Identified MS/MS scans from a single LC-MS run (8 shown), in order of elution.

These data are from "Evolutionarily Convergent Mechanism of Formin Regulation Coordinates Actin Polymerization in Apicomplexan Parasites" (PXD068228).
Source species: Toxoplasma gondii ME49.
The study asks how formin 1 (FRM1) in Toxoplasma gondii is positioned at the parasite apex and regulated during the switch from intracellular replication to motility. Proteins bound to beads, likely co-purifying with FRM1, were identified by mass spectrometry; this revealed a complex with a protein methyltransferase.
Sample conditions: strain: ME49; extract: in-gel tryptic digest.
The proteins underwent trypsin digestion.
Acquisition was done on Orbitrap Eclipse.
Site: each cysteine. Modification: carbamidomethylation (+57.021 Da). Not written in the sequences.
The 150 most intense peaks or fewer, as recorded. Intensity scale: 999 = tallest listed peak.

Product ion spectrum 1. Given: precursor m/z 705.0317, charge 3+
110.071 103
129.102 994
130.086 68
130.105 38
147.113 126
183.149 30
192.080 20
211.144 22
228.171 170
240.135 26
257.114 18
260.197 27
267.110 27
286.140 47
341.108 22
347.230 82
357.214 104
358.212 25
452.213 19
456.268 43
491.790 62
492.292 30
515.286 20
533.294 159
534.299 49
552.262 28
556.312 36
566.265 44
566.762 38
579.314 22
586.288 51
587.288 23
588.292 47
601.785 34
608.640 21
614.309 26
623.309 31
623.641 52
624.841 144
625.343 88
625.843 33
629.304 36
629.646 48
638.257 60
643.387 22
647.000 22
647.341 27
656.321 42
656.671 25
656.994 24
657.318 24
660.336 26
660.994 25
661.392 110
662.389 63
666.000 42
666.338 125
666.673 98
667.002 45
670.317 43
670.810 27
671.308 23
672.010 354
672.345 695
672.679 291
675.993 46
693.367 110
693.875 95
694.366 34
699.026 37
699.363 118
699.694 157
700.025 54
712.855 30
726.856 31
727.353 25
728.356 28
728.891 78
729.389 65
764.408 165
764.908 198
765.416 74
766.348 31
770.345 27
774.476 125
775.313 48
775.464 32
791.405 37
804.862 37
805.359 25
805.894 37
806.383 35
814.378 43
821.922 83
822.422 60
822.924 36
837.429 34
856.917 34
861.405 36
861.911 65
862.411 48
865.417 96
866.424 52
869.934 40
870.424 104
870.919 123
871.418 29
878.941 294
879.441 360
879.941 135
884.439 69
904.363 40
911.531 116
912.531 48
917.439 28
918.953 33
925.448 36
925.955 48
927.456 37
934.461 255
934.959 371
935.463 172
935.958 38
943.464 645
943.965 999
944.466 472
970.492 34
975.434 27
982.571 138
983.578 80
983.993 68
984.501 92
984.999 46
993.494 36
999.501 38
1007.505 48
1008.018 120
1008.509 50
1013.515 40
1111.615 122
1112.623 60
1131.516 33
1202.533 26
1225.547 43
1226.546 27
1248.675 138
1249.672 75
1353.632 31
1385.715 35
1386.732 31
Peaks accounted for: 110.071 [H immonium] | 129.102 [y1-H2O+] | 130.086 [y1-NH3+] | 130.105 [y1-H2O+ isotope] | 147.113 [y1+] | 211.144 [b2-NH3+] | 228.171 [b2+] | 260.197 [y2+] | 267.110 [int(HE)] | 347.230 [y3+] | 357.214 [b3+] | 456.268 [y8++] | 491.790 [y9++] | 492.292 [y9++ isotope] | 515.286 [y5-H2O+] | 533.294 [y5+] | 534.299 [y5+ isotope] | 556.312 [y10++] | 566.265 [b10++] | 566.762 [b10++ isotope] | 586.288 [b5+] | 587.288 [b5+ isotope] | 601.785 [b11++] | 624.841 [y11++] | 625.343 [y11++ isotope] | 625.843 [y11++ 2nd isotope] | 643.387 [y6-H2O+] | 661.392 [y6+] | 670.317 [b12++] | 672.010 [y18+++] | 672.345 [y18+++ isotope] | 672.679 [y18+++ 2nd isotope] | 693.367 [y12++] | 699.026 [p-H2O+++] | 699.363 [p-NH3+++] | 699.694 [p-NH3+++ isotope] | 700.025 [p-NH3+++ 2nd isotope] | 726.856 [b13++] | 727.353 [b13++ isotope] | 728.356 [b7+] | 728.891 [y13++] | 729.389 [y13++ isotope] | 764.408 [y14++] | 764.908 [y14++ isotope] | 765.416 [y14++ 2nd isotope] | 774.476 [y7+] | 821.922 [y15++] | 822.422 [y15++ isotope] | 822.924 [y15++ 2nd isotope] | 837.429 [a8+] | 865.417 [b8+] | 866.424 [b8+ isotope] | 869.934 [y16-H2O++] | 870.424 [y16-NH3++] | 870.919 [y16-NH3++ isotope] | 871.418 [y16-NH3++ 2nd isotope] | 878.941 [y16++] | 879.441 [y16++ isotope] | 879.941 [y16++ 2nd isotope] | 911.531 [y8+] | 912.531 [y8+ isotope] | 927.456 [b17++] | 934.461 [y17-H2O++] | 934.959 [y17-NH3++] | 935.463 [y17-NH3++ isotope] | 935.958 [y17-NH3++ 2nd isotope] | 943.464 [y17++] | 943.965 [y17++ isotope] | 944.466 [y17++ 2nd isotope] | 982.571 [y9+] | 983.578 [y9+ isotope] | 983.993 [b18++] | 984.501 [b18++ isotope] | 984.999 [b18++ 2nd isotope] | 1007.505 [y18++] | 1111.615 [y10+] | 1112.623 [y10+ isotope] | 1131.516 [b10+] | 1248.675 [y11+] | 1249.672 [y11+ isotope] | 1385.715 [y12+]
Best candidate: VKENDAAHHEAHLKGESIK (firm, 99%)
PTMs: none
Share of listed intensity explained: 80%
Bond coverage: 17 of 18
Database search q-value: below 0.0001
Measured neutral mass: 2112.073 Da

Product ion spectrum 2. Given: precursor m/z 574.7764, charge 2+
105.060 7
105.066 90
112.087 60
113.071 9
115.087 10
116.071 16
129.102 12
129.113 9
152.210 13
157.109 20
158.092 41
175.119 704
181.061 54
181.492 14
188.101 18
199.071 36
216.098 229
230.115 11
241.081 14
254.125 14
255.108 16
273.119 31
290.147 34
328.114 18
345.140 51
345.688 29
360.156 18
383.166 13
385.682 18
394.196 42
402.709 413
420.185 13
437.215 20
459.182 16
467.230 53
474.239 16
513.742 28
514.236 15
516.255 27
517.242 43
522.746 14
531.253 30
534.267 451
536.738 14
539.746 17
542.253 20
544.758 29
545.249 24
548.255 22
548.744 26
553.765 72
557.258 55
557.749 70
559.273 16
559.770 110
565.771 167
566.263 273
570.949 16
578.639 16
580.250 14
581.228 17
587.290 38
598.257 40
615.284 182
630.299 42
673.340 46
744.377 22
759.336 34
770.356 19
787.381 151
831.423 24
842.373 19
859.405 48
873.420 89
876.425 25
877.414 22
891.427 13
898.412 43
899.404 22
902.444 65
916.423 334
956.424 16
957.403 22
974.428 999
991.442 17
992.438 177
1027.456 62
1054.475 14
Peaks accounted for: 112.087 [R-NH3 immonium] | 129.113 [R immonium] | 157.109 [y1-H2O+] | 158.092 [y1-NH3+] | 175.119 [y1+] | 188.101 [a2+] | 199.071 [b2-NH3+] | 216.098 [b2+] | 273.119 [y2-NH3+] | 290.147 [y2+] | 328.114 [b3-NH3+] | 345.140 [b3+] | 345.688 [y5++] | 360.156 [int(PFD)] | 394.196 [y6-NH3++] | 402.709 [y6++] | 420.185 [y3-NH3+] | 437.215 [y3+] | 459.182 [b4+] | 467.230 [y7++] | 516.255 [y4-H2O+] | 517.242 [y4-NH3+] | 522.746 [y8-NH3++] | 534.267 [y4+] | 565.771 [p-H2O++] | 566.263 [p-NH3++] | 587.290 [a5+] | 598.257 [b5-NH3+] | 615.284 [b5+] | 673.340 [y5-NH3+] | 787.381 [y6-NH3+] | 842.373 [b7-NH3+] | 859.405 [b7+] | 916.423 [y7-NH3+] | 956.424 [b8-H2O+] | 957.403 [b8-NH3+] | 974.428 [b8+]
Best candidate: SQENRPFDR (firm, 99%)
PTMs: none
Share of listed intensity explained: 74%
Bond coverage: 7 of 8
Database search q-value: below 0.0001
Measured neutral mass: 1147.538 Da

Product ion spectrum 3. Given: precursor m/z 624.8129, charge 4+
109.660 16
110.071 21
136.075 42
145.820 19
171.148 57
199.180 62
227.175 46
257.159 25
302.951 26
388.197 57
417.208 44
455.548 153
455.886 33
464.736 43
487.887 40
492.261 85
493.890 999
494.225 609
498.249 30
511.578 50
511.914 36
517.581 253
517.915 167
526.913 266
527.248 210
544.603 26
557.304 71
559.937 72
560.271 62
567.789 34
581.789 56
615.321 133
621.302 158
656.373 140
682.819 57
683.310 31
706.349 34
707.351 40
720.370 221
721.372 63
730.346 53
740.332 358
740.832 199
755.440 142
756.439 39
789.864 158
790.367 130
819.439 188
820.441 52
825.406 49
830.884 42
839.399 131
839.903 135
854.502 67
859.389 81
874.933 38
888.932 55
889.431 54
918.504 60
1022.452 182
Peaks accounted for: 110.071 [H immonium] | 388.197 [b10+++] | 417.208 [b11+++] | 455.548 [b12+++] | 455.886 [b12+++ isotope] | 464.736 [b8++] | 492.261 [y4+] | 493.890 [b13+++] | 494.225 [b13+++ isotope] | 526.913 [b14+++] | 527.248 [b14+++ isotope] | 557.304 [y5-CH4SO+] | 559.937 [b15+++] | 560.271 [b15+++ isotope] | 581.789 [b10++] | 621.302 [y5+] | 656.373 [y6-CH4SO+] | 682.819 [b12++] | 720.370 [y6+] | 721.372 [y6+ isotope] | 740.332 [b13++] | 740.832 [b13++ isotope] | 755.440 [y7-CH4SO+] | 756.439 [y7-CH4SO+ isotope] | 789.864 [b14++] | 790.367 [b14++ isotope] | 819.439 [y7+] | 820.441 [y7+ isotope] | 830.884 [b15-NH3++] | 839.399 [b15++] | 839.903 [b15++ isotope] | 888.932 [b16++] | 889.431 [b16++ isotope] | 918.504 [y8+]
Best candidate: NRRPTSESPHSDDVVVVEGM[+15.9949]LR (good, 90%)
PTMs: oxidation on M20
Share of listed intensity explained: 76%
Bond coverage: 10 of 21
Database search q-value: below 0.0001
Measured neutral mass: 2495.222 Da

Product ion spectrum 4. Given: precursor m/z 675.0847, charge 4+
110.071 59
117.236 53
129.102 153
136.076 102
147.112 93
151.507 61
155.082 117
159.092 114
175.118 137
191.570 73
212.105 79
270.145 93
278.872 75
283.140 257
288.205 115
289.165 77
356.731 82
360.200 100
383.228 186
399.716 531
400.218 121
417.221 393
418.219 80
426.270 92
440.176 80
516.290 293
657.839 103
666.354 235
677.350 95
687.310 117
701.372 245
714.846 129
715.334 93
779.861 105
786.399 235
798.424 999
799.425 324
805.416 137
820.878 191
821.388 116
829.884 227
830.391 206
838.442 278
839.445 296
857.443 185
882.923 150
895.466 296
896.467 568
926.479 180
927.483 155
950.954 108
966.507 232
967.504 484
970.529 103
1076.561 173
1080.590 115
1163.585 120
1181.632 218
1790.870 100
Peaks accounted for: 175.118 [y1+] | 283.140 [int(PGQ)] | 289.165 [y3+] | 360.200 [y4+] | 399.716 [y9++] | 400.218 [y9++ isotope] | 417.221 [y5+] | 516.290 [y6+] | 701.372 [y8+] | 714.846 [b13++] | 798.424 [y9+] | 799.425 [y9+ isotope] | 820.878 [b15-H2O++] | 829.884 [b15++] | 830.391 [b15++ isotope] | 926.479 [y11+] | 927.483 [y11+ isotope] | 1163.585 [y24++]
Best candidate: DQKGEEVLKGDNDETLGAPGQVGAGGR (good, 90%)
PTMs: none
Share of listed intensity explained: 43%
Bond coverage: 11 of 26
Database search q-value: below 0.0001
Measured neutral mass: 2696.310 Da
Probably co-isolated: APTLAGPPVSDAPR (2+, m/z 674.87): 270.145 [b3+] | 383.228 [b4+] | 838.442 [y8+] | 895.466 [y9+] | 966.507 [y10+]

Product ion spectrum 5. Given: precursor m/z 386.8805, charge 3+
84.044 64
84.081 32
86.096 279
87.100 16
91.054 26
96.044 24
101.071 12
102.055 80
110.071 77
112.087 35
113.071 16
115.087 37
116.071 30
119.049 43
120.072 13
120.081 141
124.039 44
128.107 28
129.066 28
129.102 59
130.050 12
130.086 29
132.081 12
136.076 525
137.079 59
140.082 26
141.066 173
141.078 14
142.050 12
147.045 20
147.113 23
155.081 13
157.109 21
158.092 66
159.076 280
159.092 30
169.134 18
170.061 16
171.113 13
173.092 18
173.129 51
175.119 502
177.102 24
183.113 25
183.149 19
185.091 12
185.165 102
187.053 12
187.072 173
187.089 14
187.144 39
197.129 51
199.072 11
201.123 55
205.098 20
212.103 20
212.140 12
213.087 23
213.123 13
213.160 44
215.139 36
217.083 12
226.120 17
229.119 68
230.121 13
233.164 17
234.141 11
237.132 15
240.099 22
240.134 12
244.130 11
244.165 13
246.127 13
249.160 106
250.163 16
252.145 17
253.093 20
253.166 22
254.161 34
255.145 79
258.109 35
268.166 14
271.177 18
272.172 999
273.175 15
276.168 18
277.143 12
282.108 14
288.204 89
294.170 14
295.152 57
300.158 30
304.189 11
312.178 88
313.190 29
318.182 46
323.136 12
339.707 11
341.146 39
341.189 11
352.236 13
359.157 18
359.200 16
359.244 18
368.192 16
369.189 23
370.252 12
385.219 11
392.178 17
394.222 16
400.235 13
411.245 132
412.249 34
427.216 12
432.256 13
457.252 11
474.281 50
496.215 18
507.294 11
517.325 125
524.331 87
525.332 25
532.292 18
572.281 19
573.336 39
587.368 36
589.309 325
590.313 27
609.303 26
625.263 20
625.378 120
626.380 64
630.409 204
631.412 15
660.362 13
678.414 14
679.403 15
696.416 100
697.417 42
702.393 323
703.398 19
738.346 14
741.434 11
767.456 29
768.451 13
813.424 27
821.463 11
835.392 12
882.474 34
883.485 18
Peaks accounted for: 86.096 [L/I immonium] | 87.100 [L/I immonium isotope] | 110.071 [H immonium] | 112.087 [R-NH3 immonium] | 136.076 [Y immonium] | 137.079 [Y immonium isotope] | 157.109 [y1-H2O+] | 158.092 [y1-NH3+] | 175.119 [y1+] | 226.120 [int(AAT-H2O)] | 244.130 [int(AAT)] | 249.160 [a2+] | 250.163 [a2+ isotope] | 258.109 [int(DAA)] | 295.152 [y2-NH3+] | 300.158 [int(LDA)] | 304.189 [y5-H2O++] | 312.178 [y2+] | 313.190 [y5++] | 339.707 [y6-H2O++] | 359.157 [int(DAAT)] | 392.178 [b3+] | 394.222 [y3-NH3+] | 411.245 [y3+] | 412.249 [y3+ isotope] | 524.331 [y4+] | 525.332 [y4+ isotope] | 625.378 [y5+] | 626.380 [y5+ isotope] | 678.414 [y6-H2O+] | 696.416 [y6+] | 697.417 [y6+ isotope] | 767.456 [y7+] | 882.474 [y8+] | 883.485 [y8+ isotope]
Best candidate: YLDAATLVHR (firm, 99%)
PTMs: none
Share of listed intensity explained: 34%
Bond coverage: 8 of 9
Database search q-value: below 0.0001
Measured neutral mass: 1157.620 Da

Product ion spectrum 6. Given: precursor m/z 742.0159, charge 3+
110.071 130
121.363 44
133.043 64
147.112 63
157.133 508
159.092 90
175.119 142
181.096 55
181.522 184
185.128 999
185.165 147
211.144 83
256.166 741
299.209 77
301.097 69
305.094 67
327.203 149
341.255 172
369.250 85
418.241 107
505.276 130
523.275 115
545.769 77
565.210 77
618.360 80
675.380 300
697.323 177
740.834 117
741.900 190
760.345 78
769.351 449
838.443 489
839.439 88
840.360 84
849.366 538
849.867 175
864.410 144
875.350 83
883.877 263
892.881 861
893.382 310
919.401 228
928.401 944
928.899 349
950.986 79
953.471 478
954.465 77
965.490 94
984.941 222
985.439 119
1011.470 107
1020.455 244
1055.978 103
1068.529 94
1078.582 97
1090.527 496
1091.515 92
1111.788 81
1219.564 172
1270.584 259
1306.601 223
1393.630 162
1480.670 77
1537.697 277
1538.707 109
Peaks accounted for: 110.071 [H immonium] | 133.043 [C(cam) immonium] | 157.133 [a2+] | 175.119 [y1+] | 185.128 [b2+] | 256.166 [b3+] | 305.094 [int(SCG)] | 327.203 [int(AALA)] | 341.255 [a4+] | 369.250 [b4+] | 418.241 [y4+] | 505.276 [y5+] | 545.769 [y10++] | 618.360 [y6+] | 675.380 [y7+] | 697.323 [y13++] | 760.345 [y15-H2O++] | 769.351 [y15++] | 838.443 [y8+] | 839.439 [y8+ isotope] | 840.360 [y16-H2O++] | 849.366 [y16++] | 849.867 [y16++ isotope] | 883.877 [y17-H2O++] | 892.881 [y17++] | 893.382 [y17++ isotope] | 919.401 [y18-H2O++] | 928.401 [y18++] | 928.899 [y18++ isotope] | 953.471 [y9+] | 984.941 [y19++] | 985.439 [y19++ isotope] | 1020.455 [y20++] | 1055.978 [y21++] | 1090.527 [y10+] | 1219.564 [y11+] | 1306.601 [y12+] | 1393.630 [y13+] | 1480.670 [y14+] | 1537.697 [y15+] | 1538.707 [y15+ isotope]
Best candidate: LAALASCGSSSEHDYGLSSGVR (firm, 99%)
PTMs: only the fixed ones
Share of listed intensity explained: 82%
Bond coverage: 19 of 21
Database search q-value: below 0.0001
Measured neutral mass: 2223.026 Da

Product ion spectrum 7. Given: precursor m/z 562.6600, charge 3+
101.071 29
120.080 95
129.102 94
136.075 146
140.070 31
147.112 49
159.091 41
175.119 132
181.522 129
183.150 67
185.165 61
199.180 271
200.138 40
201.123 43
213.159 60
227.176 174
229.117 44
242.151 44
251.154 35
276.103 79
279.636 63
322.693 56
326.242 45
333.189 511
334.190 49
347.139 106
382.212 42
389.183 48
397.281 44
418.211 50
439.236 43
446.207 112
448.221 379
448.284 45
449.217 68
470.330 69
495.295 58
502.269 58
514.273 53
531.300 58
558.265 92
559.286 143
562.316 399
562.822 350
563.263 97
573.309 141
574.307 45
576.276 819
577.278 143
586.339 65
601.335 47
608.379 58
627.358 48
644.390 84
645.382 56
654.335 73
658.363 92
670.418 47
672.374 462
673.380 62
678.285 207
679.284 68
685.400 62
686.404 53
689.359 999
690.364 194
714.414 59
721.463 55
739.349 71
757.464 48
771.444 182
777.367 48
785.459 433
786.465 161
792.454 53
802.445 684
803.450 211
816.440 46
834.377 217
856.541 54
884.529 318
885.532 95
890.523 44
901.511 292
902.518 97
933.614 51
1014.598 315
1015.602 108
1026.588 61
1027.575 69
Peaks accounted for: 101.071 [Q immonium] | 175.119 [y1+] | 185.165 [int(VL-CO)] | 199.180 [a2+] | 213.159 [int(VL)] | 227.176 [b2+] | 242.151 [int(LQ)] | 276.103 [int(AGM[+15.9949])] | 279.636 [y5-H2O++] | 326.242 [int(LVL)] | 333.189 [y3+] | 334.190 [y3+ isotope] | 347.139 [int(AGM[+15.9949]A)] | 448.221 [y4+] | 502.269 [b5+] | 558.265 [y5-H2O+] | 573.309 [b6+] | 574.307 [b6+ isotope] | 576.276 [y5+] | 577.278 [y5+ isotope] | 608.379 [b7-CH4SO+] | 672.374 [b7+] | 673.380 [b7+ isotope] | 689.359 [y6+] | 690.364 [y6+ isotope] | 721.463 [b8-CH4SO+] | 757.464 [a8+] | 785.459 [b8+] | 786.465 [b8+ isotope] | 802.445 [y7+] | 803.450 [y7+ isotope] | 884.529 [b9+] | 885.532 [b9+ isotope] | 901.511 [y8+] | 902.518 [y8+ isotope] | 933.614 [b10-CH4SO+] | 1014.598 [y9+] | 1015.602 [y9+ isotope]
Best candidate: LLAGM[+15.9949]AVLVLLQDGTR (firm, 99%)
PTMs: oxidation on M5
Share of listed intensity explained: 65%
Bond coverage: 11 of 15
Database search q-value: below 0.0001
Measured neutral mass: 1684.958 Da

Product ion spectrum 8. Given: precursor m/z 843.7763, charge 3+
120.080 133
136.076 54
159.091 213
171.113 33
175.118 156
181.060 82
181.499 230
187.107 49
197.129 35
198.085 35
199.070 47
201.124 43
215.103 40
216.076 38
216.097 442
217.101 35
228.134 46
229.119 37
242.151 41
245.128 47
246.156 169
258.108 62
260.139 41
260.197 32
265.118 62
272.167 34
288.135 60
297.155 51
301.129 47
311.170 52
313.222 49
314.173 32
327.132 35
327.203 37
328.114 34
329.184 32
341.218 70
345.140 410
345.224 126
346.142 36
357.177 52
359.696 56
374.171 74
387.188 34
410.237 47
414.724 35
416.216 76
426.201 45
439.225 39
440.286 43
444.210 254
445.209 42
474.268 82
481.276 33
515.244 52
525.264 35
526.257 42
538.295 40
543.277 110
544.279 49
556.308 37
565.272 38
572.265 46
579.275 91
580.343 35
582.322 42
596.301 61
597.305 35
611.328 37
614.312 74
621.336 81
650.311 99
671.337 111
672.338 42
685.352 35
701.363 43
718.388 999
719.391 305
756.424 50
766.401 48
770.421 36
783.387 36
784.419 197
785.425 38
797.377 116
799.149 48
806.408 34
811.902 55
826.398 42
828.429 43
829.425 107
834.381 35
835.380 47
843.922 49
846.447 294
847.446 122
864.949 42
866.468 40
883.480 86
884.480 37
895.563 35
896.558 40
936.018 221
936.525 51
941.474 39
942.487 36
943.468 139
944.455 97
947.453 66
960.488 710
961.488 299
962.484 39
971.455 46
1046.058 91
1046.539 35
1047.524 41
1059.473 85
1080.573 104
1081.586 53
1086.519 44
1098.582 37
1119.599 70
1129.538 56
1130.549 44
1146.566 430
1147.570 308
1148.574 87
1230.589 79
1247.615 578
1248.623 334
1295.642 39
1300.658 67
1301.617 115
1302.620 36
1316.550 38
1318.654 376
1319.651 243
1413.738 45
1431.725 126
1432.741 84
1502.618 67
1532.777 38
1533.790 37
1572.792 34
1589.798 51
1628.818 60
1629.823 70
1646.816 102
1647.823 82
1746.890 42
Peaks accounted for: 120.080 [F immonium] | 159.091 [W immonium] | 171.113 [int(VA)] | 175.118 [y1+] | 198.085 [b2-H2O+] | 199.070 [b2-NH3+] | 201.124 [int(EV-CO)] | 216.097 [b2+] | 217.101 [b2+ isotope] | 228.134 [int(VAG)] | 229.119 [int(EV)] | 242.151 [int(AGI)] | 245.128 [int(PF)] | 246.156 [y2+] | 258.108 [int(QE)] | 260.139 [int(TW-CO)] | 288.135 [int(TW)] | 301.129 [int(WN)] | 311.170 [y5++] | 327.132 [b3-H2O+] | 327.203 [int(VVAG)] | 328.114 [b3-NH3+] | 329.184 [int(GGTL)] | 341.218 [int(VAGI)] | 345.140 [b3+] | 345.224 [y3+] | 346.142 [b3+ isotope] | 357.177 [int(QEV)] | 359.696 [y6++] | 374.171 [int(PFE)] | 414.724 [y7-H2O++] | 416.216 [a4+] | 426.201 [b4-H2O+] | 444.210 [b4+] | 445.209 [b4+ isotope] | 474.268 [y4+] | 525.264 [b5-H2O+] | 526.257 [b5-NH3+] | 543.277 [b5+] | 544.279 [int(PFEVA)] | 565.272 [y9-NH3++] | 596.301 [b6-H2O+] | 597.305 [b6-H2O+ isotope] | 614.312 [b6+] | 621.336 [y5+] | 671.337 [b7+] | 672.338 [b7+ isotope] | 701.363 [y6-NH3+] | 718.388 [y6+] | 719.391 [y6+ isotope] | 756.424 [a8+] | 766.401 [b8-H2O+] | 784.419 [b8+] | 785.425 [b8+ isotope] | 828.429 [y7-H2O+] | 829.425 [y7-NH3+] | 846.447 [y7+] | 847.446 [y7+ isotope] | 866.468 [b9-NH3+] | 883.480 [b9+] | 884.480 [b9+ isotope] | 943.468 [y8-NH3+] | 960.488 [y8+] | 961.488 [y8+ isotope] | 962.484 [y8+ 2nd isotope] | 1080.573 [b12-H2O+] | 1081.586 [b12-H2O+ isotope] | 1098.582 [b12+] | 1129.538 [y9-NH3+] | 1130.549 [y9-NH3+ isotope] | 1146.566 [y9+] | 1147.570 [y9+ isotope] | 1148.574 [y9+ 2nd isotope] | 1230.589 [y10-NH3+] | 1247.615 [y10+] | 1248.623 [y10+ isotope] | 1301.617 [y11-NH3+] | 1302.620 [y11-NH3+ isotope] | 1318.654 [y11+] | 1319.651 [y11+ isotope] | 1413.738 [y12-H2O+] | 1431.725 [y12+] | 1532.777 [y13+] | 1533.790 [y13+ isotope] | 1572.792 [y14-NH3+] | 1589.798 [y14+] | 1628.818 [y15-H2O+] | 1629.823 [y15-H2O+ isotope] | 1646.816 [y15+] | 1647.823 [y15+ isotope]
Best candidate: SQEVVAGIVGGTLATWNQPFEVAR (firm, 99%)
PTMs: none
Share of listed intensity explained: 77%
Bond coverage: 22 of 23
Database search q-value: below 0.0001
Measured neutral mass: 2528.307 Da